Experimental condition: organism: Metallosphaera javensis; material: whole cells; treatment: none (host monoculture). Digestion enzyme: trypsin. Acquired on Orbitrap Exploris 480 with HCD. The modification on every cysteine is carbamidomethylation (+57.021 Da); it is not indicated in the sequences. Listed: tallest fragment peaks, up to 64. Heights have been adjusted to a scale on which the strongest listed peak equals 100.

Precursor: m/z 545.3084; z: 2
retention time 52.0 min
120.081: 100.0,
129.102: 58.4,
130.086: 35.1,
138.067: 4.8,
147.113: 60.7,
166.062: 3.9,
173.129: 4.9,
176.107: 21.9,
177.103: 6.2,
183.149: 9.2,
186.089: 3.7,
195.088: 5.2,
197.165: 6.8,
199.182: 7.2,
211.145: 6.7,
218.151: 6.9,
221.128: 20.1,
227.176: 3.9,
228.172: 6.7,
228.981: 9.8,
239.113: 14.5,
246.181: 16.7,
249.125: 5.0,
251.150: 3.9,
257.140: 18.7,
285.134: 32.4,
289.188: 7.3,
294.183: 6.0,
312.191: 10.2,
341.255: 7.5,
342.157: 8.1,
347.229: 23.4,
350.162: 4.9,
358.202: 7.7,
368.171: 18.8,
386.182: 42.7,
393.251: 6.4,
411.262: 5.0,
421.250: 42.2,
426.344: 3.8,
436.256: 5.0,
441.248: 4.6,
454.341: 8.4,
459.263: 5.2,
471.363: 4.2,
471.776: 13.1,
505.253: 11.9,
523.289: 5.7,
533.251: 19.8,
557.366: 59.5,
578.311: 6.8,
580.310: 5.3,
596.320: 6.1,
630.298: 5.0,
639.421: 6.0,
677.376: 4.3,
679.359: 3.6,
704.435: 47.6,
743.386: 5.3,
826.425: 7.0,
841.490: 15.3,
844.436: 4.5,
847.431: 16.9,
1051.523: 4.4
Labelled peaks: 120.08: F immonium; 129.10: y1-H2O; 130.09: y1-NH3; 147.11: y1; 183.15: internal PI-CO; 211.15: internal PI; 221.13: a2; 228.17: y2-H2O; 239.11: internal TH; 246.18: y2; 249.13: b2; 257.14: internal HF-CO; 285.13: internal HF; 294.18: internal PIT-H2O; 312.19: internal PIT; 347.23: y3; 368.17: b3-H2O; 386.18: b3; 411.26: internal PITV; 421.25: y7^2+; 459.26: internal FPIT; 471.78: y8^2+; 505.25: a4; 533.25: b4; 557.37: y5; 630.30: b5; 704.44: y6; 743.39: b6; 826.43: b7-H2O; 841.49: y7; 844.44: b7
Ranked matches: {"FTHFPITVK": "99%"}
PTMs: none | Calculated monoisotopic mass: 1088.6019 Da | Precursor error: +0.3 ppm | Share of listed intensity explained: 77% | Termini: one end was not made by the enzyme | Residues whose order the peaks leave open: none